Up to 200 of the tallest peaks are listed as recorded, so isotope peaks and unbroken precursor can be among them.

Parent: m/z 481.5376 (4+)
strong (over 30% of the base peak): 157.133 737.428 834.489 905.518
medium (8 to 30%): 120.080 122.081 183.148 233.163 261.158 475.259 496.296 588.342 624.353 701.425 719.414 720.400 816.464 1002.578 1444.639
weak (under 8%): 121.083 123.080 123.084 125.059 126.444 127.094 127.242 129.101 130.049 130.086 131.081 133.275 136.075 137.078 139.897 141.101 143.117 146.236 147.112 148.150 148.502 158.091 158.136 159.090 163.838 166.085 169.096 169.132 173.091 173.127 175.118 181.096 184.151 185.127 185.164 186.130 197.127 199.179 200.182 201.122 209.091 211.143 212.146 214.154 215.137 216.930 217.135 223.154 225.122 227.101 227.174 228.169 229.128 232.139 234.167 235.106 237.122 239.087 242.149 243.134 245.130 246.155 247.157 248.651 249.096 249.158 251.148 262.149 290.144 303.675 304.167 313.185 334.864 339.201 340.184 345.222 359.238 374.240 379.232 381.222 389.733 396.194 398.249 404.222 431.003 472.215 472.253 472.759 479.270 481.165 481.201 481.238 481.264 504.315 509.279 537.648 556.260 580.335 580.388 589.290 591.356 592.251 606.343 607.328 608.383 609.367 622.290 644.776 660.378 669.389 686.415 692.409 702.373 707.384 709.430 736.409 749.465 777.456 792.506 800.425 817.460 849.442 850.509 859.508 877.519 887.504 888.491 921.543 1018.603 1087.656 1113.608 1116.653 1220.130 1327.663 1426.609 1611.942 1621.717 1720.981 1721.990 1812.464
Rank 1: AIQLRPLEPAPIQHLAR (0.99)
Modified residues: none; Formula: C87H147N27O22; Calculated mass: 1922.1214 Da; Error: -0.1 ppm; Backbone bonds with an ion: 11 of 16; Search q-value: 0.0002; Observed mass: 1922.121 Da; Residues the ladder does not order: A1-I2, L4-L7, P11-I12
Fragment ions:
- 175.118: y1
- 246.155: y2
- 359.238: y3
- 496.296: y4
- 248.651: y4²⁺
- 624.353: y5
- 834.489: y7
- 905.518: y8
- 1002.578: y9
- 334.864: y9³⁺
- 537.648: y14³⁺
- 580.335: y15³⁺
- 185.127: b2
- 313.185: b3
- 792.506: b7
- 921.543: b8
- 1018.603: b9
- 158.091: y1-NH3
- 229.128: y2-NH3
- 479.270: y4-NH3
- 607.328: y5-NH3
- 304.167: y5-NH3²⁺
- 888.491: y8-NH3
- 1113.608: y10-H2O
- 1720.981: y15-H2O
- 157.133: a2
- 141.101: internal PA-CO
- 169.096: internal PA
- 183.148: internal PL-CO
- 209.091: internal EP-H2O
- 211.143: internal PL
- 214.154: internal IQ-CO
- 215.137: internal LE-CO
- 223.154: internal HL-CO
- 225.122: internal LE-H2O
- 227.101: internal EP
- 242.149: internal IQ
- 243.134: internal LE
- 251.148: internal HL
- 339.201: internal PIQ
- 340.184: internal PLE
- 379.232: internal PAPI
- 398.249: internal QLR
- 660.378: internal PIQHLA
- 158.136: a2 13C
- 184.151: internal PL-CO 13C
- 186.130: b2 13C
- 212.146: internal PL 13C
- 247.157: y2 13C
- 1721.990: y15-H2O 13C

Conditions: The material is from Arabidopsis thaliana. Sample conditions: strain: Col-0; extract: anti-YFP co-immunoprecipitate. Enzyme used for proteolysis: trypsin. Run on Q Exactive. Note that fragments of known charge are reported as if singly charged.